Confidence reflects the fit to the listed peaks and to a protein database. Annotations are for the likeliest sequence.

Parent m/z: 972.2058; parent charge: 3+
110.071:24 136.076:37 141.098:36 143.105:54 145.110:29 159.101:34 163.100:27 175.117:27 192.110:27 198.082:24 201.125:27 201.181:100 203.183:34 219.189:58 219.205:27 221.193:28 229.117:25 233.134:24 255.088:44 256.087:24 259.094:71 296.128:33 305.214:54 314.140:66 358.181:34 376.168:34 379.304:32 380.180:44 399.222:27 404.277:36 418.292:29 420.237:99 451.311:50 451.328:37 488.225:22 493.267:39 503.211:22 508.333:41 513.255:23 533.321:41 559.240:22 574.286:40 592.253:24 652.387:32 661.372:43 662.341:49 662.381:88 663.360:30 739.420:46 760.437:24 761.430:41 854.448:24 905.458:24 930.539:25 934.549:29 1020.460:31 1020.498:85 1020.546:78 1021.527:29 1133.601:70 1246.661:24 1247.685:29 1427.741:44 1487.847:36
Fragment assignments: [(399.222, "int IEVG"), (420.237, "b1+"), (451.311, "y1+"), (508.333, "y2+"), (533.321, "b2+"), (574.286, "int PTDIF"), (652.387, "y4+"), (739.420, "y5+"), (761.430, "b4+"), (854.448, "y6+"), (1020.498, "b7+"), (1133.601, "b8+"), (1246.661, "b9+"), (1427.741, "y11+"), (1487.847, "b11+")]
Candidate: [iTRAQ8plex]-DIEVGSDILQLPTDIFDSGSGK[iTRAQ8plex] (99%)
Modifications: an iTRAQ 8-plex tag on the N-terminus and an iTRAQ 8-plex tag on K22 | Calculated monoisotopic mass: 2913.5433 Da | Bonds covered: 12 of 21 | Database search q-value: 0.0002

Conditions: Source species: Arachis hypogaea. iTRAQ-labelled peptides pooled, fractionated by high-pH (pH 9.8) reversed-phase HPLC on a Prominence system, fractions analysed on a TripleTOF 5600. The sample: run type: fraction series; material: shell; extract: high-pH reversed-phase peptide fraction; itraq channels: mixed treatment conditions. Protease for the digest: trypsin. Source instrument: TripleTOF 5600.